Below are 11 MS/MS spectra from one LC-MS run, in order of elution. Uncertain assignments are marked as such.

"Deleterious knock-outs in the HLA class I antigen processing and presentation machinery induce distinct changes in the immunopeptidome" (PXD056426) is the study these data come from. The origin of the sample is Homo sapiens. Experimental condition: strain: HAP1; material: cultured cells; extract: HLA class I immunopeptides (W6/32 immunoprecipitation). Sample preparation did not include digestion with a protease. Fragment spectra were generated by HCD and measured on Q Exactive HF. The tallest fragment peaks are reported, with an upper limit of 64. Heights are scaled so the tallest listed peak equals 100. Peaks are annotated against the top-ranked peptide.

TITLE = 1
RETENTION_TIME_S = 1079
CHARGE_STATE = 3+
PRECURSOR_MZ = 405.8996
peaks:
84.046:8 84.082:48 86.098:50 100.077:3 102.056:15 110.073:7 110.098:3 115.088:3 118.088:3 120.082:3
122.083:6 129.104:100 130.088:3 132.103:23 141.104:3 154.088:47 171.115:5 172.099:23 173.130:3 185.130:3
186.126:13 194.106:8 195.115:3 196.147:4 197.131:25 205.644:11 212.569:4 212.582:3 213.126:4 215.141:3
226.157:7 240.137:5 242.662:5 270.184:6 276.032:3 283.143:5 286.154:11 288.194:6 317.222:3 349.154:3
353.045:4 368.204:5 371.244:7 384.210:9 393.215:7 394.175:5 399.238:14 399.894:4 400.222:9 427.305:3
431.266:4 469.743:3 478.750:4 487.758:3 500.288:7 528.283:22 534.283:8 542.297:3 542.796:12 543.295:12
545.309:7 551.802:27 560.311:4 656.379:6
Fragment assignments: {"132.103": "y1", "431.266": "y4", "560.311": "y5", "551.802": "y9++", "368.204": "y9+++", "270.184": "b2", "399.238": "b3", "500.288": "b4", "656.379": "b5", "393.215": "b6++", "542.796": "b9++", "171.115": "y2-H2O", "542.297": "y5-H2O", "543.295": "y9-NH3++", "384.210": "b6-H2O++", "534.283": "b9-NH3++", "371.244": "a3", "399.894": "prec-H2O+++", "400.222": "prec-NH3+++", "528.283": "REEL internal", "84.046": "E-H2O immonium", "86.098": "L/I immonium", "102.056": "E immonium"}
Top hit: LRETREELGL
How sure: leaning

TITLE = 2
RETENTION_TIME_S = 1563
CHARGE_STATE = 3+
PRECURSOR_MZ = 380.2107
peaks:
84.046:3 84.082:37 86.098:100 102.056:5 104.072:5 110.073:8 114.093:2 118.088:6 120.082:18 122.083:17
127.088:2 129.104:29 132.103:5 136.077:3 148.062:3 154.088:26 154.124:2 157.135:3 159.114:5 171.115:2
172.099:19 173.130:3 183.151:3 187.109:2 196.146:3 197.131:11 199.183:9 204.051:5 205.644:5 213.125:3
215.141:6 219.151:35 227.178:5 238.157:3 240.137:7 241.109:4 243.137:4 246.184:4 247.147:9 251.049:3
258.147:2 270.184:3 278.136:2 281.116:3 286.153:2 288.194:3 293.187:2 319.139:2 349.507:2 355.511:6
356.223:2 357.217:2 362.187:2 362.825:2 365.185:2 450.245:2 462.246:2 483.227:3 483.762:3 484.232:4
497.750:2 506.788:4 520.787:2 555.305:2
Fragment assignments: -
Top hit: unassigned

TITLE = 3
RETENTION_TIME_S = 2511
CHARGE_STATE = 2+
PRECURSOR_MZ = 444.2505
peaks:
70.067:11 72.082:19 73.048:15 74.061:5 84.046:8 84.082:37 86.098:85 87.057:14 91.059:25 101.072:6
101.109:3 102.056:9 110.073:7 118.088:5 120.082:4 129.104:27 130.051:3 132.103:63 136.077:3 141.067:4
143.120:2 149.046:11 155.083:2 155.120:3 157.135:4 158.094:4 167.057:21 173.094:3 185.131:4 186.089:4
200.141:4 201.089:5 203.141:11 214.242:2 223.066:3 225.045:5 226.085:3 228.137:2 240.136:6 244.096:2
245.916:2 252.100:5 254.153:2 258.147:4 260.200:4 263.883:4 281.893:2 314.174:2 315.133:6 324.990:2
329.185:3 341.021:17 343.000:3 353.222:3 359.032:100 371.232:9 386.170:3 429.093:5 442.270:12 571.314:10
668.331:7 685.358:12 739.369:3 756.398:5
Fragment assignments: {"132.103": "y1", "203.141": "y2", "258.147": "b2", "371.232": "b3", "442.270": "b4", "571.314": "b5", "685.358": "b6", "756.398": "b7", "185.131": "y2-H2O", "240.136": "b2-H2O", "353.222": "b3-H2O", "668.331": "b6-NH3", "739.369": "b7-NH3", "101.109": "a1", "314.174": "EIA internal", "315.133": "AEN internal", "386.170": "AENA internal", "84.046": "E-H2O immonium", "84.082": "K-NH3 immonium", "86.098": "L/I immonium", "87.057": "N immonium", "102.056": "E immonium"}
Top hit: KEIAENAL
How sure: fairly confident
Lower-ranked matches: KEIAQDAL (doubtful)

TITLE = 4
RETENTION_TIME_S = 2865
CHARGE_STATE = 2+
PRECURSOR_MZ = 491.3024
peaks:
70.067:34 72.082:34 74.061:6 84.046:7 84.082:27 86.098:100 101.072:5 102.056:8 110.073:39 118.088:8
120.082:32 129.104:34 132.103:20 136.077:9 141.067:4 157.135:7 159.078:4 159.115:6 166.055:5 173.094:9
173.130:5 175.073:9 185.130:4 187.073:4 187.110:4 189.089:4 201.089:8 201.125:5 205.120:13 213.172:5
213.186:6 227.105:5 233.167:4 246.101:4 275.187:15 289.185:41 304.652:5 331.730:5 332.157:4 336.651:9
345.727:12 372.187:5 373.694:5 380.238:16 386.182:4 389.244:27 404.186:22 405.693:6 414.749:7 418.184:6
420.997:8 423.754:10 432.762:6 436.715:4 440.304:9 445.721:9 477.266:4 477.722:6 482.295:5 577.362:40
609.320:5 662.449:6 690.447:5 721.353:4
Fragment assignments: {"118.088": "y1", "205.120": "y2", "440.304": "b4", "577.362": "b5", "289.185": "b5++", "690.447": "b6", "345.727": "b6++", "389.244": "b7++", "432.762": "b8++", "187.110": "y2-H2O", "380.238": "b7-H2O++", "423.754": "b8-H2O++", "662.449": "a6", "482.295": "prec-H2O++", "173.130": "LS-CO internal", "175.073": "SS internal", "201.125": "LS internal", "72.082": "V immonium", "86.098": "L/I immonium", "110.073": "H immonium"}
Top hit: RILGHLSSV
How sure: tentative
Lower-ranked matches: AHRLVLSSV (doubtful)

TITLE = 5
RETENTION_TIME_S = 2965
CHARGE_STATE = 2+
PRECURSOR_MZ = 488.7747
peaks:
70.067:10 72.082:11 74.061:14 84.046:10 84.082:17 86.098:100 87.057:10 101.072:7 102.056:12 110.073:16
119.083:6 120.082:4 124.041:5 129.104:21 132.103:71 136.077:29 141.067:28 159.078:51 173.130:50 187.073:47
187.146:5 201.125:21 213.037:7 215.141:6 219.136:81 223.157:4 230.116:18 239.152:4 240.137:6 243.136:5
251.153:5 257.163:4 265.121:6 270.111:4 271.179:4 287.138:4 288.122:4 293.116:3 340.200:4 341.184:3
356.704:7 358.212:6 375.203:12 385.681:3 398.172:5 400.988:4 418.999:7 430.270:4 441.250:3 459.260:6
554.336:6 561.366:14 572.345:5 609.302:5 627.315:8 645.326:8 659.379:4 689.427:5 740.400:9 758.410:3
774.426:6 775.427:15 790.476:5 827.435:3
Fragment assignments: {"132.103": "y1", "219.136": "y2", "561.366": "y5", "689.427": "y6", "790.476": "y7", "187.073": "b2", "288.122": "b3", "645.326": "b6", "758.410": "b7", "201.125": "y2-H2O", "270.111": "b3-H2O", "398.172": "b4-H2O", "627.315": "b6-H2O", "740.400": "b7-H2O", "827.435": "b8-H2O", "159.078": "a2", "187.146": "TI-CO internal", "215.141": "TI internal", "230.116": "TQ internal", "257.163": "QK internal", "340.200": "TQK-H2O internal", "358.212": "TQK internal", "430.270": "KTIS internal", "459.260": "TQKT internal", "74.061": "T immonium", "84.046": "E-H2O immonium", "84.082": "K-NH3 immonium", "86.098": "L/I immonium", "101.072": "Q immonium", "102.056": "E immonium"}
Top hit: GETQKTISL
How sure: confident

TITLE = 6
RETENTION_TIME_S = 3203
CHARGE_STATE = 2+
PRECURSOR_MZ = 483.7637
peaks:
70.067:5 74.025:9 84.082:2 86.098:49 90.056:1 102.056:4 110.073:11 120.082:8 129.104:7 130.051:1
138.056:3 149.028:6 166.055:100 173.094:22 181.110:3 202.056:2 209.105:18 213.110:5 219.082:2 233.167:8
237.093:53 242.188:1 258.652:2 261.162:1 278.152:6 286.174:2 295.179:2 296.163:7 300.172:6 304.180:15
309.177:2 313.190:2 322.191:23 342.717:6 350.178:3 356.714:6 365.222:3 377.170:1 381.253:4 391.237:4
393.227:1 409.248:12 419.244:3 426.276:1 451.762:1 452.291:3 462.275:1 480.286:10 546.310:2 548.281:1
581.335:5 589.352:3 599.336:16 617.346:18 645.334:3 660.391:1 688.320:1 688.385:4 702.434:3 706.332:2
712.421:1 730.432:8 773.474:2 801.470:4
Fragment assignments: {"166.055": "y1", "237.093": "y2", "350.178": "y3", "548.281": "y5", "645.334": "y6", "209.105": "b2", "322.191": "b3", "419.244": "b4", "258.652": "b5++", "617.346": "b6", "309.177": "b6++", "730.432": "b7", "801.470": "b8", "102.056": "y1-CH4SO", "173.094": "y2-CH4SO", "219.082": "y2-H2O", "286.174": "y3-CH4SO", "581.335": "y6-CH4SO", "304.180": "b3-H2O", "599.336": "b6-H2O", "300.172": "b6-H2O++", "712.421": "b7-H2O", "356.714": "b7-H2O++", "181.110": "a2", "589.352": "a6", "702.434": "a7", "773.474": "a8", "451.762": "prec-CH4SO++", "278.152": "PPT-H2O internal", "296.163": "PPT internal", "409.248": "IPPT internal", "480.286": "PPTLA internal", "70.067": "P immonium", "86.098": "L/I immonium", "110.073": "H immonium"}
Top hit: HAIPPTLAM(+15.99)
How sure: confident

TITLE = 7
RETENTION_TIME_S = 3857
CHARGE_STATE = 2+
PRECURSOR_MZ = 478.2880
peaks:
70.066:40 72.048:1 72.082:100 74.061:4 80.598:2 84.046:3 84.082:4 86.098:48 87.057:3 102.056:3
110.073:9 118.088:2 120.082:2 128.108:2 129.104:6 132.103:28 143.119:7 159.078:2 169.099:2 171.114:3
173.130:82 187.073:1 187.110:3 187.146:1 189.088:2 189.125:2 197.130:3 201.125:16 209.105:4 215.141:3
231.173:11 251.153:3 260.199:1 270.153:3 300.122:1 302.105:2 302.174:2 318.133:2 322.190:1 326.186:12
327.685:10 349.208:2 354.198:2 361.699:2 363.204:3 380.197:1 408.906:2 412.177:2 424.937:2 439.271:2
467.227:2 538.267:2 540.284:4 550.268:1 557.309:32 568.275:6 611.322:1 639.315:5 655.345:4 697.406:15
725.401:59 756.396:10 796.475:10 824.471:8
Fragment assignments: {"132.103": "y1", "231.173": "y2", "557.309": "b5", "327.685": "b6++", "725.401": "b7", "363.204": "b7++", "824.471": "b8", "540.284": "b5-NH3", "270.153": "b5-H2O++", "354.198": "b7-H2O++", "697.406": "a7", "796.475": "a8", "143.119": "AV-CO internal", "159.078": "TG internal", "169.099": "PA internal", "171.114": "AV internal", "187.146": "LT-CO internal", "197.130": "LT-H2O internal", "215.141": "LT internal", "70.066": "P immonium", "72.082": "V immonium", "74.061": "T immonium", "84.046": "E-H2O immonium", "86.098": "L/I immonium", "102.056": "E immonium"}
Top hit: RELTGPAVL
How sure: confident

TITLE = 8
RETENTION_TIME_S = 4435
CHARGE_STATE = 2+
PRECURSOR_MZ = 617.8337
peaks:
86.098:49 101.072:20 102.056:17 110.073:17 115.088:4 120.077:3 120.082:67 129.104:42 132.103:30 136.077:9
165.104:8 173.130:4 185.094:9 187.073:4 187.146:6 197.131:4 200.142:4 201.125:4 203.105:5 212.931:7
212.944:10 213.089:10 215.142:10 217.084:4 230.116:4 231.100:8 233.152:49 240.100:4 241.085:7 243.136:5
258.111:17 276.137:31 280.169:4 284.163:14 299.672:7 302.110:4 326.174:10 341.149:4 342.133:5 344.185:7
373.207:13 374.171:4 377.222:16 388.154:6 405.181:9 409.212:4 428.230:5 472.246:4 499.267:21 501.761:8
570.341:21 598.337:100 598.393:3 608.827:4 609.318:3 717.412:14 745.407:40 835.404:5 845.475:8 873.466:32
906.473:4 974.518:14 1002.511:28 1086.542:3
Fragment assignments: {"132.103": "y1", "233.152": "y2", "428.230": "b4", "499.267": "b5", "598.337": "b6", "299.672": "b6++", "745.407": "b7", "373.207": "b7++", "873.466": "b8", "1002.511": "b9", "501.761": "b9++", "215.142": "y2-H2O", "344.185": "y3-H2O", "472.246": "y4-H2O", "1086.542": "b10-NH3", "570.341": "a6", "717.412": "a7", "845.475": "a8", "974.518": "a9", "608.827": "prec-H2O++", "609.318": "prec-NH3++", "203.105": "ET-CO internal", "213.089": "ET-H2O internal", "230.116": "QE-CO internal", "231.100": "ET internal", "240.100": "QE-H2O internal", "258.111": "QE internal", "276.137": "FQ internal", "405.181": "FQE internal", "86.098": "L/I immonium", "101.072": "Q immonium", "102.056": "E immonium", "120.082": "F immonium"}
Top hit: REAAAVFQETL
How sure: confident

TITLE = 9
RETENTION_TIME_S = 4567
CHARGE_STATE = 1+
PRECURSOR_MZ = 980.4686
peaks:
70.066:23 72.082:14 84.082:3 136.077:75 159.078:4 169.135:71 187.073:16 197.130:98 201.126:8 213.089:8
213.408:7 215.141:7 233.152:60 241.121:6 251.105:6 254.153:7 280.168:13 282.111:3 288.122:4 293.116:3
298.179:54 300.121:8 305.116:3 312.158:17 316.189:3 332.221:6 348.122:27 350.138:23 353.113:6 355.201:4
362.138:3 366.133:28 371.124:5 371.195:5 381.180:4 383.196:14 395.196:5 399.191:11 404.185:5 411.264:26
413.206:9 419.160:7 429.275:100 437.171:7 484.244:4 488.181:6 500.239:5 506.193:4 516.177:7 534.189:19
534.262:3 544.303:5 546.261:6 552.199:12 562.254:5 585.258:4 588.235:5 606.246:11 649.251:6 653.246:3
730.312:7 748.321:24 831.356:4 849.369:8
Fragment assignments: {"233.152": "y2", "332.221": "y3", "429.275": "y4", "544.303": "y5", "187.073": "b2", "350.138": "b3", "437.171": "b4", "552.199": "b5", "649.251": "b6", "748.321": "b7", "849.369": "b8", "215.141": "y2-H2O", "411.264": "y4-H2O", "419.160": "b4-H2O", "534.189": "b5-H2O", "730.312": "b7-H2O", "831.356": "b8-H2O", "159.078": "a2", "169.135": "PV-CO internal", "197.130": "PV internal", "201.126": "VT internal", "213.089": "DP internal", "251.105": "YS internal", "280.168": "PVT-H2O internal", "282.111": "SDP-H2O internal", "293.116": "EY internal", "298.179": "PVT internal", "300.121": "SDP internal", "312.158": "DPV internal", "348.122": "YSD-H2O internal", "366.133": "YSD internal", "399.191": "SDPV internal", "413.206": "DPVT internal", "70.066": "P immonium", "72.082": "V immonium", "136.077": "Y immonium"}
Top hit: GEYSDPVTL
How sure: confident

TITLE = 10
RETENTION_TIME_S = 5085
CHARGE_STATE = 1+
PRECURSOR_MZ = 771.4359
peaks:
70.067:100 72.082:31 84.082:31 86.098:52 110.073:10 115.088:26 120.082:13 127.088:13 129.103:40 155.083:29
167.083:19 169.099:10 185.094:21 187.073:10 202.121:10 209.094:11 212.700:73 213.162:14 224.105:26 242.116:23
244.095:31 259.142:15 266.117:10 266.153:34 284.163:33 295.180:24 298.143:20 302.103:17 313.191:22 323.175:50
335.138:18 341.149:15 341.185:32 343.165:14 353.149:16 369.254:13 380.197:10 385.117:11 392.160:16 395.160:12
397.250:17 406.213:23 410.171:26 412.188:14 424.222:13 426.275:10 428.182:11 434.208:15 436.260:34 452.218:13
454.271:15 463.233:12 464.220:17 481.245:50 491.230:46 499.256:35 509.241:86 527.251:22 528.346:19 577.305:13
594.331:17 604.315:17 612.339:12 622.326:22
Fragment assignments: {"528.346": "y5", "187.073": "b2", "244.095": "b3", "341.149": "b4", "428.182": "b5", "527.251": "b6", "410.171": "b5-H2O", "509.241": "b6-H2O", "622.326": "b7-H2O", "499.256": "a6", "224.105": "GPS-H2O internal", "242.116": "GPS internal", "266.153": "PSV-H2O internal", "284.163": "PSV internal", "341.185": "GPSV internal", "397.250": "PSVL internal", "70.067": "P immonium", "72.082": "V immonium", "86.098": "L/I immonium"}
Top hit: GEGPSVLL
How sure: leaning
Lower-ranked matches: PGSVIIEG (doubtful)

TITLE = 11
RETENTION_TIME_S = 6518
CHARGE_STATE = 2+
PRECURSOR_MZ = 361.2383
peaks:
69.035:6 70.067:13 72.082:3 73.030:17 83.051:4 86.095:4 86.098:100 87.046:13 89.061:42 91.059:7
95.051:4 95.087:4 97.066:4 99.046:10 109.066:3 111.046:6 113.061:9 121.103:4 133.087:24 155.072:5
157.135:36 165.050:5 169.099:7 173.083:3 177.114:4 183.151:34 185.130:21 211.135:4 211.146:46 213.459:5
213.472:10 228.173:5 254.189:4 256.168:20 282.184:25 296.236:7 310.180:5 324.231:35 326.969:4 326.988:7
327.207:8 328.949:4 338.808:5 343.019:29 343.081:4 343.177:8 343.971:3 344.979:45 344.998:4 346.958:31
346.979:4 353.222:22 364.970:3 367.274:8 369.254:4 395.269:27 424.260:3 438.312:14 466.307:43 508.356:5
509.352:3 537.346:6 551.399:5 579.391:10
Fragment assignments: -
Top hit: no reliable match